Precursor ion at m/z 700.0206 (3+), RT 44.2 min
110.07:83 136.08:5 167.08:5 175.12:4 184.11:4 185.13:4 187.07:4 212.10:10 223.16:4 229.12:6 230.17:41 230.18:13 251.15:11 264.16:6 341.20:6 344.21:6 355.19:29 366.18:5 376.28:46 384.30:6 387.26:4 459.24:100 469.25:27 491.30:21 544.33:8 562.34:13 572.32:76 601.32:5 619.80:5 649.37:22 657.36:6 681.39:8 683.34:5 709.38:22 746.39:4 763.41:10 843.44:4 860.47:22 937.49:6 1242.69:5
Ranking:
1) (tmt)-NDIHLDADDPNSADK(tmt) (near certain, 99%)
Chemical formula: C82[13C]8H142N22[15N]2O33; Precursor mass error: +0.9 ppm; Intensity explained: 89%; Bond coverage: 11 of 14; Taxon: Homo sapiens; Precursor neutral mass: 2097.040 Da
Peak labels: y1 = 376.28; y2 = 491.30; y3 = 562.34; y4 = 649.37; y5 = 763.41; y6 = 860.47; b1 = 344.21; b2 = 459.24; b3 = 572.32; b4 = 709.38; b4^2 = 355.19; b6 = 937.49; b6^2 = 469.25; b9^2 = 619.80; y5-17 = 746.39; y6-17 = 843.44; a3 = 544.33; a4 = 681.39; internal PN-28 = 184.11; internal DA = 187.07; internal PN = 212.10; internal IH-28 = 223.16; internal DI = 229.12; internal IH = 251.15; internal DIH = 366.18; imm. H = 110.07; whole tag = 230.17

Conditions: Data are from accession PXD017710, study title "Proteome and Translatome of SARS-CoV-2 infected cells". Species sampled: Homo sapiens. Sample conditions: run type: fraction series; material: cells; fraction: 1. The protease used was trypsin. How were the spectra acquired? On Q Exactive HF, using HCD.